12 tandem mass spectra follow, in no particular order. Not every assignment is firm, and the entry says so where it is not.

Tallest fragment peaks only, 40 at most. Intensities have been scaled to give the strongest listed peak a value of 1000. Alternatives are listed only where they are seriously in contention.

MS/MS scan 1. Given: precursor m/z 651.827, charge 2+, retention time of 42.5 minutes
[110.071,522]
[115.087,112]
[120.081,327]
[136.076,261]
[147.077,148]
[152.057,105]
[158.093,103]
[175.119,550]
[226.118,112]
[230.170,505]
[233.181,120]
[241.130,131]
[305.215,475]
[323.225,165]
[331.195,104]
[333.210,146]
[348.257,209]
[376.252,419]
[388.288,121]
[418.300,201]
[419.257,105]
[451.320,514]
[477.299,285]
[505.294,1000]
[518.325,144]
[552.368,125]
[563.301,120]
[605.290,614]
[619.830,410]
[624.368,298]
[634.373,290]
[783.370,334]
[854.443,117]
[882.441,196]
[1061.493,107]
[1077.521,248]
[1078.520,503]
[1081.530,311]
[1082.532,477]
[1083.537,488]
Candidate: [TMTpro]-LTDC[Methylthio]VVM[Oxidation]R
Confidence: 0.90
Fragment matches: y1-NH3 = 158.093 | y1 = 175.119 | tag ion = 305.215 | b1 = 418.300 | y5-CH4SO = 605.290 | prec-CH4SO^2+ = 619.830 | b3 = 634.373 | b4 = 783.370 | a5 = 854.443 | b5 = 882.441

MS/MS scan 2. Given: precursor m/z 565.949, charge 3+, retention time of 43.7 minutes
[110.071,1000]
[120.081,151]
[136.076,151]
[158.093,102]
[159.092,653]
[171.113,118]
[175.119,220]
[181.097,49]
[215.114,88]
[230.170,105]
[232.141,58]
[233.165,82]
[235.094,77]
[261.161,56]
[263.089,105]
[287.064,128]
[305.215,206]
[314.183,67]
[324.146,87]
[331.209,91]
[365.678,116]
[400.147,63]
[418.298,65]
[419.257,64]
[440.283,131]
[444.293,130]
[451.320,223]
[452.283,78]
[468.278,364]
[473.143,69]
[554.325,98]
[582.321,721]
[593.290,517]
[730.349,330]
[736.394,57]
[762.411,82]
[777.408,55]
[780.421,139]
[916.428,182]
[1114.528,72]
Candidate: [TMTpro]-YNPTWHC[Methylthio]IVGR
Confidence: 0.99
Fragment matches: Imm-H = 110.071 | Imm-Y = 136.076 | y1-NH3 = 158.093 | Imm-W = 159.092 | y1 = 175.119 | y2-NH3 = 215.114 | y2 = 232.141 | int C[Methylthio]I-CO = 235.094 | int C[Methylthio]I = 263.089 | int HC[Methylthio] = 287.064 | tag ion = 305.215 | y3-NH3 = 314.183 | int WH = 324.146 | y3 = 331.209 | y6^2+ = 365.678 | int HC[Methylthio]I = 400.147 | a1 = 440.283 | y4 = 444.293 | b1 = 468.278 | int WHC[Methylthio] = 473.143 | a2 = 554.325 | b2 = 582.321 | y5 = 593.290 | y6 = 730.349 | b4-H2O = 762.411 | b4 = 780.421 | y7 = 916.428 | y9 = 1114.528

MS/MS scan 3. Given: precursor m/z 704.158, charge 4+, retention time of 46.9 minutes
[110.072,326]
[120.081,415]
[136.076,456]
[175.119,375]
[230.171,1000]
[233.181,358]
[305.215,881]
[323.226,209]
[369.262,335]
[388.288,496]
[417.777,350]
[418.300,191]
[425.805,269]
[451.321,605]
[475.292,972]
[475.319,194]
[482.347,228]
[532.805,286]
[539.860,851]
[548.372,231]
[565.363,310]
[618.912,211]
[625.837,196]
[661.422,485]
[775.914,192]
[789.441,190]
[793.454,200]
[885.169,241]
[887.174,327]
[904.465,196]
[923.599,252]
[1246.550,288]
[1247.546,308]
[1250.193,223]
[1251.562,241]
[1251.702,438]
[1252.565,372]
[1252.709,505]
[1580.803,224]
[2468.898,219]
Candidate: [TMTpro]-K[TMTpro]ILDSVGIEADDDRLNK[TMTpro]
Confidence: 0.99
Fragment matches: tag ion = 305.215 | b1^2+ = 369.262 | y4^2+ = 417.777 | b2^2+ = 425.805 | y1 = 451.321 | y5^2+ = 475.292 | b3^2+ = 482.347 | y6^2+ = 532.805 | b4^2+ = 539.860 | y2 = 565.363 | y8^2+ = 625.837 | b7^2+ = 661.422

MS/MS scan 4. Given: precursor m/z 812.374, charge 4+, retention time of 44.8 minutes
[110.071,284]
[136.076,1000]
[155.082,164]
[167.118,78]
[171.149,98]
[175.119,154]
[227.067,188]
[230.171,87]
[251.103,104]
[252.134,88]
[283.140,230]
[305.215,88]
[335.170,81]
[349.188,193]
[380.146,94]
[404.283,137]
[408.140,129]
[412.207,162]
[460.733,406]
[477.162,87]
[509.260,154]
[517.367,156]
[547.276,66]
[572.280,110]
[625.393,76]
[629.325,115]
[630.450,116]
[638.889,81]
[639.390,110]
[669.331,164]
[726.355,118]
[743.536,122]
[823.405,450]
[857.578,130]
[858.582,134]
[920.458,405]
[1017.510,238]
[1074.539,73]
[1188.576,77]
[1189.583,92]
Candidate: [Acetyl]-SDYSTGGPPPGPPPPAGGGGGAGGAGGGPPPGPPGAGDR
Confidence: 0.90
Fragment matches: Imm-Y = 136.076 | int GP = 155.082 | y1 = 175.119 | b2-H2O = 227.067 | int YS = 251.103 | int GPP = 252.134 | int PAGG = 283.140 | y7^2+ = 335.170 | int GPPP = 349.188 | a3 = 380.146 | b3 = 408.140 | y9^2+ = 412.207 | y10^2+ = 460.733 | b4-H2O = 477.162 | y11^2+ = 509.260 | y6 = 572.280 | y7 = 669.331 | y8 = 726.355 | y9 = 823.405 | y10 = 920.458 | y11 = 1017.510 | y12 = 1074.539 | y14 = 1188.576 | y14 isotope = 1189.583

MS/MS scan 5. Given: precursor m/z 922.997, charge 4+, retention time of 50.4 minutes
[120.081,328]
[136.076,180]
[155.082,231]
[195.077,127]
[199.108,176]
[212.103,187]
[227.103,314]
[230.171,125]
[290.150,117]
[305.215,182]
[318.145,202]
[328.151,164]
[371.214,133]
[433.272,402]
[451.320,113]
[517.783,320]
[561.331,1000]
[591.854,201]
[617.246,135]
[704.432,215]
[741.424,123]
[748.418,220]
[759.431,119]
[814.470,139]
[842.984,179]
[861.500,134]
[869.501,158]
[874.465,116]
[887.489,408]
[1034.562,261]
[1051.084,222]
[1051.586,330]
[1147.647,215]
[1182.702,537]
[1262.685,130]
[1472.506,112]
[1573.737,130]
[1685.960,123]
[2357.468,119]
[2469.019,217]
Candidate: [TMTpro]-QQPTQFINPETPGYVGFANLPNQVHRK[TMTpro]
Confidence: 0.90
Fragment matches: Imm-F = 120.081 | Imm-Y = 136.076 | int PG = 155.082 | int PT = 199.108 | int NP = 212.103 | int PE = 227.103 | tag ion = 305.215 | int PGY = 318.145 | int PET = 328.151 | b1 = 433.272 | y1 = 451.320 | b2 = 561.331 | y7^2+ = 591.854 | b4-H2O = 741.424 | b4 = 759.431 | y11^2+ = 814.470 | y12^2+ = 842.984 | b5 = 887.489 | b6 = 1034.562 | y16^2+ = 1051.084 | y16^2+ isotope = 1051.586 | b7 = 1147.647 | y7 = 1182.702

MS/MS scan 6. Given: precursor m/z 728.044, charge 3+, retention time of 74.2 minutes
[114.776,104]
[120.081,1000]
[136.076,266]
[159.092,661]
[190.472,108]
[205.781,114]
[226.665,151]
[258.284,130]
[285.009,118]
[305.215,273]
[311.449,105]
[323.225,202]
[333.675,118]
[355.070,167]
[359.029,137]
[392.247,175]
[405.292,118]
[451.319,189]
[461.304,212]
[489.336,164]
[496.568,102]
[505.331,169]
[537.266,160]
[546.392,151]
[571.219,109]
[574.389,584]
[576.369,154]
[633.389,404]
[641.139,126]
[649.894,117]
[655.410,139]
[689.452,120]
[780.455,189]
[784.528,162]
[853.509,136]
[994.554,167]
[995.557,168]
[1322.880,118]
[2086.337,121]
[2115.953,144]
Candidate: [TMTpro]-SIQFVDWC[Methylthio]PTGFK[TMTpro]
Confidence: 0.99
Fragment matches: Imm-F = 120.081 | Imm-W = 159.092 | tag ion = 305.215 | b1 = 392.247 | y1 = 451.319 | b2 = 505.331 | b3 = 633.389 | y3 = 655.410 | b4 = 780.455 | y5 = 853.509 | b6 = 994.554 | b6 isotope = 995.557

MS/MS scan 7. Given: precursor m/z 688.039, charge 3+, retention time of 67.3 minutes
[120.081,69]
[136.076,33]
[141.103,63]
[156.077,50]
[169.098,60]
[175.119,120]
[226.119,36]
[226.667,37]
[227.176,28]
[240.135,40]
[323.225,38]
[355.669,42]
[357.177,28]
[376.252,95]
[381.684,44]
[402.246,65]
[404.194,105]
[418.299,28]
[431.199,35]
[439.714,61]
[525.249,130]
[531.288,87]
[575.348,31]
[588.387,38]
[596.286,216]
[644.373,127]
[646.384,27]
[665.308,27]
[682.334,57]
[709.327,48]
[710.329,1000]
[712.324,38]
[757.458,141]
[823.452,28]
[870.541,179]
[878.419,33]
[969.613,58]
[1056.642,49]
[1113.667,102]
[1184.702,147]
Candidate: [TMTpro]-AC[Methylthio]ANPAAGSVILLENLR
Confidence: 0.99
Fragment matches: int PA-CO = 141.103 | int PA = 169.098 | y1 = 175.119 | int IL = 227.176 | int PAA = 240.135 | int LEN = 357.177 | b1 = 376.252 | y3 = 402.246 | b2 = 525.249 | y4 = 531.288 | b3 = 596.286 | y5 = 644.373 | a4 = 682.334 | b4 = 710.329 | y6 = 757.458 | y7 = 870.541 | b6 = 878.419 | y8 = 969.613 | y9 = 1056.642 | y10 = 1113.667 | y11 = 1184.702

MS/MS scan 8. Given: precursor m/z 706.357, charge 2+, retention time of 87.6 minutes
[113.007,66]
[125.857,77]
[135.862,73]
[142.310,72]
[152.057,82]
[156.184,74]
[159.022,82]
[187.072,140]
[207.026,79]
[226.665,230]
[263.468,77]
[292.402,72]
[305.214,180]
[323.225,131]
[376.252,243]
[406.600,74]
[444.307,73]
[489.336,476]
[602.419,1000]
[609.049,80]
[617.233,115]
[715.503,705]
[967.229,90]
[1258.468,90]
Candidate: [TMTpro]-ALLLLC[Methylthio]GEDD
Confidence: 0.90
Fragment matches: int GE = 187.072 | int C[Methylthio]G = 207.026 | tag ion = 305.214 | b1 = 376.252 | b2 = 489.336 | b3 = 602.419 | b4 = 715.503

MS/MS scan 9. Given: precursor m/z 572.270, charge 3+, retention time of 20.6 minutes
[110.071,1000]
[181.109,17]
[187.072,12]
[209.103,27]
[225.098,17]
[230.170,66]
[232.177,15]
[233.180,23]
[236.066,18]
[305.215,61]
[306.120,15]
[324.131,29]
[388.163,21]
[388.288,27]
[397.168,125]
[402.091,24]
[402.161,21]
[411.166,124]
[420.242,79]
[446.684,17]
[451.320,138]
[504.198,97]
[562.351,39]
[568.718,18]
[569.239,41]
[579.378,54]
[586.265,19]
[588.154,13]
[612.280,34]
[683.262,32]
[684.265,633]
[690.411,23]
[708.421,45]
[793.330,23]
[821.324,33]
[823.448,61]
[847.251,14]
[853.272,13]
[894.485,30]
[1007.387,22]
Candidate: [TMTpro]-DC[Methylthio]DHADEQK[TMTpro]
Confidence: 0.99
Fragment matches: Imm-H = 110.071 | int HA-CO = 181.109 | int AD = 187.072 | int HA = 209.103 | tag ion = 305.215 | int DHA = 324.131 | int C[Methylthio]DH = 402.091 | b4-H2O^2+ = 402.161 | b4^2+ = 411.166 | b1 = 420.242 | b5^2+ = 446.684 | y1 = 451.320 | b6^2+ = 504.198 | y2-NH3 = 562.351 | b7^2+ = 568.718 | b2 = 569.239 | y2 = 579.378 | b3 = 684.265 | y3-H2O = 690.411 | y3 = 708.421 | a4 = 793.330 | b4 = 821.324 | y4 = 823.448 | y5 = 894.485 | b6 = 1007.387

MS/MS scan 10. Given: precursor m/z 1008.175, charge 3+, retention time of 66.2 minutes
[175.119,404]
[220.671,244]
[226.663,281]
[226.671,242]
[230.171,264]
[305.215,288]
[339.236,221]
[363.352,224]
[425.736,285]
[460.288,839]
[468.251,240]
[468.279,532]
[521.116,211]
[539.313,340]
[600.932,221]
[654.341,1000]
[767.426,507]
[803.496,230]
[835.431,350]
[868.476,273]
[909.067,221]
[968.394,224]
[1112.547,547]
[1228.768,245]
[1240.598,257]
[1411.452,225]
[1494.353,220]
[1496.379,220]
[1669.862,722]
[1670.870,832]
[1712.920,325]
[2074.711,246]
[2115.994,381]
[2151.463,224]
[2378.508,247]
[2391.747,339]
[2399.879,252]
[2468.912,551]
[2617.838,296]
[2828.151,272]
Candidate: [TMTpro]-YADLTEDQLPSC[Methylthio]ESLK[TMTpro]DTIAR
Confidence: 0.99
Fragment matches: y1 = 175.119 | tag ion = 305.215 | y4 = 460.288 | b1 = 468.279 | b2 = 539.313 | b3 = 654.341 | b4 = 767.426 | y12^2+ = 835.431 | b5 = 868.476 | b7 = 1112.547 | b8 = 1240.598 | y12 = 1669.862 | y12 isotope = 1670.870

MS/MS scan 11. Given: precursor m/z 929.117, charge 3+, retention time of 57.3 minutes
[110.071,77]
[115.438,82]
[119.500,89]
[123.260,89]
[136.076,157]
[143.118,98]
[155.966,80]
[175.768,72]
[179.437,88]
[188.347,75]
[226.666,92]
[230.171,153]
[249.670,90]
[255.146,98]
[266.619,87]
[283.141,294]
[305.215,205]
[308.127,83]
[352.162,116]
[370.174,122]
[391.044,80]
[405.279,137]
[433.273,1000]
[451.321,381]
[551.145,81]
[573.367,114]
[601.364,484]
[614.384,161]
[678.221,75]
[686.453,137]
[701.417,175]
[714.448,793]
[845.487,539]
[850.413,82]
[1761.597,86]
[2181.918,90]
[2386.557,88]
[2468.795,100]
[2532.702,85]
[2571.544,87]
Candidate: [TMTpro]-QPAIMPGQSYGLEDGSC[Methylthio]SYK[TMTpro]
Confidence: 0.90
Fragment matches: Imm-Y = 136.076 | int PGQ = 283.141 | tag ion = 305.215 | int SYG = 308.127 | int PGQS = 370.174 | a1 = 405.279 | b1 = 433.273 | y1 = 451.321 | a3 = 573.367 | b3 = 601.364 | y2 = 614.384 | a4 = 686.453 | y3 = 701.417 | b4 = 714.448 | b5 = 845.487 | y4 = 850.413

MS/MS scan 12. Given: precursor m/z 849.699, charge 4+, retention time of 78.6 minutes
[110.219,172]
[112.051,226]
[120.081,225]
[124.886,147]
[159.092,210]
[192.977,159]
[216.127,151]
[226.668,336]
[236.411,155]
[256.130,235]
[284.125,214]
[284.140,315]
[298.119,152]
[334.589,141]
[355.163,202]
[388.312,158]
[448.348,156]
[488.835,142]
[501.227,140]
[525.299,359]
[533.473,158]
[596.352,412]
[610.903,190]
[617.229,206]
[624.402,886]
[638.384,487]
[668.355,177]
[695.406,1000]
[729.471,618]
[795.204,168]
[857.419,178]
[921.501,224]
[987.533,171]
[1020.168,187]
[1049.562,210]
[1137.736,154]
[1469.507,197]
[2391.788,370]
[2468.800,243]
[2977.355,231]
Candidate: [TMTpro]-GYLGPEQLPDC[Methylthio]LK[TMTpro]GC[Methylthio]DVVVIPAGVPR
Confidence: 0.60
Fragment matches: int GPE = 284.125 | int PEQ = 355.163 | b2 = 525.299 | y6 = 596.352 | b3 = 638.384 | b4 = 695.406 | b6 = 921.501 | b7 = 1049.562

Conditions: Derived from Homo sapiens. Recorded for this sample: strain: LNCaP; material: nuclear lysate. The proteins were cleaved with trypsin. The spectra come from Orbitrap Exploris 480, and fragmentation was by HCD.